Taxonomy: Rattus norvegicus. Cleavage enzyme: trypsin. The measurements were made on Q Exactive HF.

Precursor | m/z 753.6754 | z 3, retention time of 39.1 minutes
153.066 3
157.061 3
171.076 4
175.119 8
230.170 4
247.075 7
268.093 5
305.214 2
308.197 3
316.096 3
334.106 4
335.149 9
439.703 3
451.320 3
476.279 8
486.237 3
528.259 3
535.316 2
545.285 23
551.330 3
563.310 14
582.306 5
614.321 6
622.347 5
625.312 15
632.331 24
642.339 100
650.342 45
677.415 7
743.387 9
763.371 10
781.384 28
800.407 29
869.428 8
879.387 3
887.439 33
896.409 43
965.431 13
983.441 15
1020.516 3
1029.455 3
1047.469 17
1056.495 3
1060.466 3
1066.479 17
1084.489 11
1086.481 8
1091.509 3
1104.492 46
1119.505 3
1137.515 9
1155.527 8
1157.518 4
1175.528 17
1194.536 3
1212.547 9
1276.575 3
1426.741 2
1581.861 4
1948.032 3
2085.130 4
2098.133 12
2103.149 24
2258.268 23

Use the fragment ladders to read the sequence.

Charge 3+ and m/z 753.6754 put the neutral mass of the precursor at 2258.004 Da.

The y ladder begins at 19.018 (water plus a proton) and is read from the C-terminus:
y1 175.119: +156.101 = R
y2 335.149: +160.030 = C(+57.02)
y4 545.285: +210.136 = a gap consistent with L/I + P
y5 642.339: +97.054 = P
y6 743.387: +101.048 = T
y7 800.407: +57.020 = G
y8 887.439: +87.032 = S
y9 1047.469: +160.030 = C(+57.02)
y10 1104.492: +57.023 = G
y11 1175.528: +71.036 = A
y12 1276.575: +101.047 = T
From the end of the y ladder to the whole peptide (MH+): 982.44 = an unresolved gap

b ions in order from the N-terminus, measured from a proton (1.007):
b2 476.279: +475.272 = a gap consistent with G + N, after taking off the terminal +304.21
b3 563.310: +87.031 = S
b4 650.342: +87.032 = S
b5 781.384: +131.042 = M
b6 896.409: +115.025 = D
b7 983.441: +87.032 = S
b8 1084.489: +101.048 = T
b9 1155.527: +71.038 = A
b10 1212.547: +57.020 = G

Reading, N- to C-terminus: <gap 475.272>SSMDSTAGC(+57.02)SGTP<gap 210.136>C(+57.02)R (unresolved stretches are given as masses).

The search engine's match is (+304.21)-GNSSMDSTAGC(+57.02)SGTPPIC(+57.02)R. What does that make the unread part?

- (+304.21)-GN: calculated 475.272, observed 475.272
- PI: calculated 210.137, observed 210.136
Its calculated mass is 2258.005 Da, and the precursor gives 2258.004.

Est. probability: 0.99
Assigned peaks: 642.339 is y5, 1104.492 is y10, 650.342 is b4, 896.409 is b6, 887.439 is y8, 800.407 is y7, 781.384 is b5, 632.331 is b4-H2O, 545.285 is y4, 1047.469 is y9, 1175.528 is y11, 1066.479 is b8-H2O, 983.441 is b7, 625.312 is y5-NH3, 563.310 is b3, 965.431 is b7-H2O, 1084.489 is b8, 763.371 is b5-H2O, 1137.515 is b9-H2O, 1212.547 is b10, 335.149 is y2, 743.387 is y6, 1155.527 is b9, 476.279 is b2, 1086.481 is y10-H2O, 869.428 is y8-H2O, 175.119 is y1, 247.075 is internal-MD, 622.347 is a4, 1157.518 is y11-H2O, 334.106 is internal-SMD, 1276.575 is y12, 879.387 is b6-NH3, 308.197 is internal-PPI, 1056.495 is a8, 1029.455 is y9-H2O, 1194.536 is b10-H2O, 316.096 is internal-SMD-H2O, 528.259 is y4-NH3, 535.316 is a3, 305.214 is whole tag